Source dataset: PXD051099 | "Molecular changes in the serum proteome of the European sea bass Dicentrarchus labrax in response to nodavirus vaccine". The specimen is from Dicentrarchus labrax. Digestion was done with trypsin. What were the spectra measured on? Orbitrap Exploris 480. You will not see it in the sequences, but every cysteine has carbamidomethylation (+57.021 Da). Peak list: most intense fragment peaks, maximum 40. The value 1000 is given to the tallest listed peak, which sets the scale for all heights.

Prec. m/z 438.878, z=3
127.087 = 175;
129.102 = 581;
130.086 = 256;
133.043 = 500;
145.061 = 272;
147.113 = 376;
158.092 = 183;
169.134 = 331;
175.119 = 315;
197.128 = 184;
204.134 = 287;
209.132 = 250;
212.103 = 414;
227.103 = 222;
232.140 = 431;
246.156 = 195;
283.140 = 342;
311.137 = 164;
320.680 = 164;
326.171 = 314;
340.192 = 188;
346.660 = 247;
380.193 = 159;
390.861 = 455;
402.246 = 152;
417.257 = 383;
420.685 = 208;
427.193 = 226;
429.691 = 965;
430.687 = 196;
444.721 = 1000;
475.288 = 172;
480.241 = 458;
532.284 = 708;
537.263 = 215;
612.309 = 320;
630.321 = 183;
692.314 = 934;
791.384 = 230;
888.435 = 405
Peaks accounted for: 129.102 [y1-H2O+] | 130.086 [y1-NH3+] | 133.043 [imm. C(cam)] | 145.061 [b2+] | 147.113 [y1+] | 169.134 [int(PV-CO)] | 197.128 [int(PV)] | 204.134 [y2+] | 209.132 [y4++] | 212.103 [int(PN)] | 283.140 [int(PNA)] | 346.660 [y6++] | 380.193 [int(PNAP)] | 390.861 [y11+++] | 417.257 [y4+] | 427.193 [b5+] | 444.721 [y8++] | 480.241 [y9++] | 532.284 [y5+] | 537.263 [y10++] | 692.314 [y6+] | 791.384 [y7+] | 888.435 [y8+]
Matches:
#1 SGPNAPVCN(+0.98)GRGK | almost certain
Mods: deamidation on N9; Formula: C52H87N19O19S; Monoisotopic mass: 1313.6146 Da; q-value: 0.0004; Source protein: Integrin beta subunit tail domain-containing protein (LOC127367762, A0A8C4GLZ1); Organism: Dicentrarchus labrax; Precursor neutral mass: 1313.612 Da; Stretches of unproven order: S1-G2, G10-R11